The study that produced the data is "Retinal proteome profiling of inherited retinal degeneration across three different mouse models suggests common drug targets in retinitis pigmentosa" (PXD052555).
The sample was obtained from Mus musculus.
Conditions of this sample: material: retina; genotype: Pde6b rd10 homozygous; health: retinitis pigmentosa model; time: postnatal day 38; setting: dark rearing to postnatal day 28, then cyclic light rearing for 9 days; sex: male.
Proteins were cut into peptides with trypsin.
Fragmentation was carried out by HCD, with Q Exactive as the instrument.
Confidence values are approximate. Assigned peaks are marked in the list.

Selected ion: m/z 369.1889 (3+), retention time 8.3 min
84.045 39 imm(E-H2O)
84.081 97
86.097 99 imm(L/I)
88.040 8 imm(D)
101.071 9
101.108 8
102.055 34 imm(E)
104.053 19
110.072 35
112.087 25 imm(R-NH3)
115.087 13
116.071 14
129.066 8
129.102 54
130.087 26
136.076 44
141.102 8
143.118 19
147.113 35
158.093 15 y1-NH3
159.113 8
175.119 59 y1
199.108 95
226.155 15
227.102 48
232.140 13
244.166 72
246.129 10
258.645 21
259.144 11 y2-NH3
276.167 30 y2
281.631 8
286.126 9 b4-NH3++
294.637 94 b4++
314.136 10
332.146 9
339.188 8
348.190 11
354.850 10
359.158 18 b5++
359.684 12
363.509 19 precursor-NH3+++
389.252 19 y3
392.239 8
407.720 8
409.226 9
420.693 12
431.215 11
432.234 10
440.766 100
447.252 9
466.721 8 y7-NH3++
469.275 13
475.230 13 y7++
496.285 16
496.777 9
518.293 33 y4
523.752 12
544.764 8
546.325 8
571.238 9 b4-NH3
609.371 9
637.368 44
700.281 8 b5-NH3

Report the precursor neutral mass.
1104.545 Da, found by subtracting 1.00728 from the m/z and multiplying the difference by 3.

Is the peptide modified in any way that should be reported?
Yes. Modification list: carbamidomethylation on C3.

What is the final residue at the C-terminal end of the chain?
Arginine, R.

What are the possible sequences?
RRC[Carbamidomethyl]DELTR [0.99]

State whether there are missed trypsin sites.
Missed after R1 and R2; count 2.

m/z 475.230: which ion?
The peak at m/z 475.230 belongs to y7++, i.e. the last 7 residues (RCDELTR), charge 2+.